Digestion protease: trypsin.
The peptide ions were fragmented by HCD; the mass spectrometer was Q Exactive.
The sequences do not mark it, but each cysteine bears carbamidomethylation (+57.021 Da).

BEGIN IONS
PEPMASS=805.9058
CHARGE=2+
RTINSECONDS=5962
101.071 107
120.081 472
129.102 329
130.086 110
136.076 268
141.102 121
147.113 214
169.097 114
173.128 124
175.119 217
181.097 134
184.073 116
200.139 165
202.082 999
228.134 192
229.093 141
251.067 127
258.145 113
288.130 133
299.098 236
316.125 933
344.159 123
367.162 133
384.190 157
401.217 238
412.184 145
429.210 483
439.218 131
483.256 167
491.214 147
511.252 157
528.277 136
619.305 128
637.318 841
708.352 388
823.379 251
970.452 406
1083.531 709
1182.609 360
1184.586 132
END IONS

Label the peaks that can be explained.
147.11 [y1 +K], 439.22 [y3 +YE], 637.32 [y5 +PT], 708.35 [y6 +A], 823.38 [y7 +D], 970.45 [y8 +F], 1083.53 [y9 +L], 1182.61 [y10 +V], 202.08 [b2 +SN], 316.13 [b3 +N], 429.21 [b4 +L], 528.28 [b5 +V], 129.10 [y1-H2O], 130.09 [y1-NH3], 258.15 [y2-H2O], 619.31 [y5-H2O], 184.07 [b2-H2O], 299.10 [b3-NH3], 412.18 [b4-NH3], 511.25 [b5-NH3], 288.13 [a3], 401.22 [a4], 141.10 [internal-AP-CO], 169.10 [internal-AP], 200.14 [internal-NL-CO], 228.13 [internal-NL], 229.09 [internal-NN], 491.21 [internal-PTYE], 120.08 [Imm-F], 136.08 [Imm-Y]

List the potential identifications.
1) SNNLVLFDAPTYEK 99%

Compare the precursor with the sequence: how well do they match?
Expected m/z 805.9067; deviation -1.1 ppm.